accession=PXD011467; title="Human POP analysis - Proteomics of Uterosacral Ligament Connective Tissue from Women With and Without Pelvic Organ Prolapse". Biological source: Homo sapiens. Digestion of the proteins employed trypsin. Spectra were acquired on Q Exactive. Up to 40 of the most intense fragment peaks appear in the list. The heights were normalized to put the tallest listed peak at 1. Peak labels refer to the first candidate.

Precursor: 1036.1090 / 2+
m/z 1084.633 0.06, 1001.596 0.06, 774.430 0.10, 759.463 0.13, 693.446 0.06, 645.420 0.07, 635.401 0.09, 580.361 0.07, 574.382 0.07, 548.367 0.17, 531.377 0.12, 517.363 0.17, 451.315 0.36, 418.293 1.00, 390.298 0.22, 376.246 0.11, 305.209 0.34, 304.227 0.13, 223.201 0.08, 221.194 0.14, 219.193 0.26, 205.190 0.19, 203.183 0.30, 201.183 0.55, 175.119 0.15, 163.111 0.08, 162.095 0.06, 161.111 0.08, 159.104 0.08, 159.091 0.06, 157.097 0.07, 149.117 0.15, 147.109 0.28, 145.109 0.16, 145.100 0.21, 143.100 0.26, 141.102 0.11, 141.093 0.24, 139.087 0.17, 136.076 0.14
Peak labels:
  136.076 immonium Y
  305.209 tag ion
  390.298 a1+
  418.293 b1+
  451.315 y1+
  517.363 b2+
  574.382 b3+
  580.361 y2+
  645.420 b4+
  693.446 y3+
  759.463 b5+
  1001.596 b7+
  1084.633 b8-H2O+
Candidate sequences:
- (itraq8)-IVGANIETYLLEK(itraq8) (almost certain)
Modifications: an iTRAQ 8-plex tag on the N-terminus and an iTRAQ 8-plex tag on K13; Calculated monoisotopic mass: 2070.2186 Da; Error: -7.3 ppm; Intensity explained: 39%; Bonds covered: 9 of 12; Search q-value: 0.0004; Precursor neutral mass: 2070.203 Da